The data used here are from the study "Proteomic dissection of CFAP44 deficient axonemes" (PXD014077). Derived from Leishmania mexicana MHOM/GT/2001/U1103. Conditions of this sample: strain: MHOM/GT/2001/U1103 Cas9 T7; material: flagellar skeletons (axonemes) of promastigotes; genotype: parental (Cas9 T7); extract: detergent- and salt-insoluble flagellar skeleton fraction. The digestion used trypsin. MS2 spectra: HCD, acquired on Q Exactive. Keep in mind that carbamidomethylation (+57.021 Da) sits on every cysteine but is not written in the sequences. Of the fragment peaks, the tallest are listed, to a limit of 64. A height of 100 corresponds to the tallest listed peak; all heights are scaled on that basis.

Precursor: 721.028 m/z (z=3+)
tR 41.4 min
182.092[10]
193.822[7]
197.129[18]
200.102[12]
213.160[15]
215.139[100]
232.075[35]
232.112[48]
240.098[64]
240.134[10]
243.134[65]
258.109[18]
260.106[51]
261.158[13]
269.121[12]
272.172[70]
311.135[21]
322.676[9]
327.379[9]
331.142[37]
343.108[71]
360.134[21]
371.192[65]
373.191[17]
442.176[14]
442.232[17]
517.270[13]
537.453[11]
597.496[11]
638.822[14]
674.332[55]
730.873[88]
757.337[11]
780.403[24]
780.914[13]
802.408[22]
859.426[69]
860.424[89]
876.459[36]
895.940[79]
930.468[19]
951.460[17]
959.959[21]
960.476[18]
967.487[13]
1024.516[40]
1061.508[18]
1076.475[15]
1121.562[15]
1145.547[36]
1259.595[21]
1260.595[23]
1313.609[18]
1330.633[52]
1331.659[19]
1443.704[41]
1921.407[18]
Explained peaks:
272.172  y2+
876.459  y7+
638.822  y11++
674.332  y12++
730.873  y13++
780.403  y14++
860.424  y15++
895.940  y16++
959.959  y17++
243.134  b2+
371.192  b3+
442.232  b4+
802.408  y6-NH3+
859.426  y7-NH3+
930.468  y8-NH3+
1145.547  y10-NH3+
1259.595  y11-NH3+
1330.633  y12-NH3+
1443.704  y13-NH3+
951.460  y17-NH3++
215.139  a2+
200.102  int(QA)
213.160  int(VL)
232.075  int(AC)
232.112  int(CV-CO)
240.098  int(EQ-H2O)
258.109  int(EQ)
260.106  int(CV)
331.142  int(ACV)
360.134  int(QAC)
373.191  int(CVL)
1260.595  y11-NH3+ iso1
Top hit: IEQACVLANTNAGPMYRPR - firm
Calculated monoisotopic mass: 2160.0568 Da | Backbone bonds with an ion: 9 of 18 | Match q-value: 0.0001 | Protein: Cytoplasmic dynein 2 heavy chain 1 (LMXM_27_1750, E9AZ75) | Protein's organism: Leishmania mexicana | Neutral mass: 2160.062 Da